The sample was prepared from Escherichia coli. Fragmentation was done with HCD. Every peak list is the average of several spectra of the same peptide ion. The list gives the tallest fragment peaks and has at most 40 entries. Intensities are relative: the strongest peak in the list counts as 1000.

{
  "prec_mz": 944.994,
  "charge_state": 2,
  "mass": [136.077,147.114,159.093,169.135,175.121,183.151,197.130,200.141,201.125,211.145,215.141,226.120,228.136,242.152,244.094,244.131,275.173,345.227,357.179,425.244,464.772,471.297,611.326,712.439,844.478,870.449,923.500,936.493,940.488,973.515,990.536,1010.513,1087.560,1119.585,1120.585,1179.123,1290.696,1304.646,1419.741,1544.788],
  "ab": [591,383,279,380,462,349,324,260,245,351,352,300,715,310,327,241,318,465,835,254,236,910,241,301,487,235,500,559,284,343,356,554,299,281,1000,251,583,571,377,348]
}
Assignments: 147.114 is y1, 159.093 is immonium W, 200.141 is a2, 228.136 is b2, 357.179 is b3, 844.478 is y8, 936.493 is parent-NH3^2+, 973.515 is y9, 1120.585 is y10, 1290.696 is y12, 1419.741 is y13
Putative IDs: {"INELEGIFEGAGWNVIK": 0.99}
Formula: C87H133N21O26
From protein: Pyruvate dehydrogenase E1 component (aceE, P0AFG8)
Residues: 276-292